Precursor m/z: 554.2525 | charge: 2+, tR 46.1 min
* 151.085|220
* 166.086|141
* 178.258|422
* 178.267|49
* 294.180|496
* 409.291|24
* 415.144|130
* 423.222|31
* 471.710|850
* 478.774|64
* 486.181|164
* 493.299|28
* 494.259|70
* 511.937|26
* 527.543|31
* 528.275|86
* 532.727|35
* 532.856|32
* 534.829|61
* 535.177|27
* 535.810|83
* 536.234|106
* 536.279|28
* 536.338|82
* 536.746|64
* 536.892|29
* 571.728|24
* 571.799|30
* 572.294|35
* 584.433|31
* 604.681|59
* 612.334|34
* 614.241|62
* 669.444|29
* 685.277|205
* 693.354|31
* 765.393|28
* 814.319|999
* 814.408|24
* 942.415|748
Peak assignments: y1+ (166.086), y2+ (294.180), b4+ (415.144), y3+ (423.222), b9++ (471.710), b5+ (486.181), y4+ (494.259), b6+ (614.241), b7+ (685.277), y6+ (693.354), b8+ (814.319), b9+ (942.415)
Sequence: [Acetyl]-GEDAAQAEKF [firm, 99%]
Mods: acetylation on the N-terminus | Chemical formula: C47H70N12O19 | Theoretical neutral mass: 1106.4880 Da | Precursor error: +2.2 ppm | Bond coverage: 6 of 9 | Measured neutral mass: 1106.490 Da

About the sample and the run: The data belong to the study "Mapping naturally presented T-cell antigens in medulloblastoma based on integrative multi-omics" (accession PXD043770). Species of origin: Homo sapiens. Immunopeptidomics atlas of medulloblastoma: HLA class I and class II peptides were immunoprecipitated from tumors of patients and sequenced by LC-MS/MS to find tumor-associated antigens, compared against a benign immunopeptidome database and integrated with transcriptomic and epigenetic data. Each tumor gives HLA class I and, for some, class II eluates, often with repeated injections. Experimental condition: material: brain tumor tissue; clinical group: medulloblastoma; extract: HLA class I immunoprecipitation (W6/32). Prep note: protease digestion skipped. Note that the data were acquired on Orbitrap Fusion Lumos with CID fragmentation.